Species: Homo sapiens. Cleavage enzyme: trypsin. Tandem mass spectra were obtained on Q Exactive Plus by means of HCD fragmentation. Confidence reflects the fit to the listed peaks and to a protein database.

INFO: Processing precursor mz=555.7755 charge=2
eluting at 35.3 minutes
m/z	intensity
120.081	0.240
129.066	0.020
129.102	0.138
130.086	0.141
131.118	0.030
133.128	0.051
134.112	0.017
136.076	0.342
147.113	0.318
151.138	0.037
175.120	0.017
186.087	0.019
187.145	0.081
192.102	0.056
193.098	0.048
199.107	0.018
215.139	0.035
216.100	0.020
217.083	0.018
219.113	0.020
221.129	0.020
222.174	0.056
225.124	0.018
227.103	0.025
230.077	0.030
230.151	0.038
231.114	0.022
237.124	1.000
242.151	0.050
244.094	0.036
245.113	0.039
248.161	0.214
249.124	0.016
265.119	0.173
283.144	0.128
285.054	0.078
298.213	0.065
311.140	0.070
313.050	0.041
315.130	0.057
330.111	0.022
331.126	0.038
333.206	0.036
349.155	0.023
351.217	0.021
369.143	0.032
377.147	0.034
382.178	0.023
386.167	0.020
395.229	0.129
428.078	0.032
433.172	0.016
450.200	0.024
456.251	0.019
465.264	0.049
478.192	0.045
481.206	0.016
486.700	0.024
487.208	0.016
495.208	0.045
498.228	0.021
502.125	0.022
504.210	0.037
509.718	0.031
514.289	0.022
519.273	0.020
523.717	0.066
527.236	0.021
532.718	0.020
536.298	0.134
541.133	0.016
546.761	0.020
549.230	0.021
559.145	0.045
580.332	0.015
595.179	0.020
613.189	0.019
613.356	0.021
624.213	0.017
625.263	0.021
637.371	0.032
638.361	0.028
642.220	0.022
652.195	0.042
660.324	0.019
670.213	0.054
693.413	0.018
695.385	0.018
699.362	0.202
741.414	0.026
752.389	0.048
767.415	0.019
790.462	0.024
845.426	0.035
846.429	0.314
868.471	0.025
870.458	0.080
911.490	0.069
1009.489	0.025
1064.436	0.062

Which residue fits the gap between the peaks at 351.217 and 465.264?
The gap comes to 114.047. The residue that fits is asparagine (N), residue mass 114.043.

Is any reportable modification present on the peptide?
Yes, a SILAC label on K9.

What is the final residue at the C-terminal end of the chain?
K (lysine).

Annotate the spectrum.
120.081  immonium F
133.128  y1-H2O+
134.112  y1-NH3+
136.076  immonium Y
151.138  y1+
186.087  AN internal
216.100  NE-CO internal
222.174  y2+
237.124  a2+
244.094  NE internal
265.119  b2+
283.144  YF-CO internal
311.140  YF internal
315.130  ANE internal
333.206  y3-H2O+
351.217  y3+
382.178  FYA internal
386.167  ANEA internal
465.264  y4+
478.192  YANE internal
519.273  y5-NH3+
536.298  y5+
699.362  y6+
846.429  y7+
1009.489  y8+

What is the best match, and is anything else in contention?
TYFYANEAK(+4.03)
Est. probability: 0.99

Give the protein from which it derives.
Proline dehydrogenase 1, mitochondrial (PRODH, O43272), residues 199 to 207.

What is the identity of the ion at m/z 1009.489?
The peak at m/z 1009.489 is y8+: the last 8 residues (YFYANEAK), charge 1+.

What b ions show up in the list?
b2.

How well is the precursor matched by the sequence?
A theoretical m/z of 555.7738 puts the error at +3.0 ppm.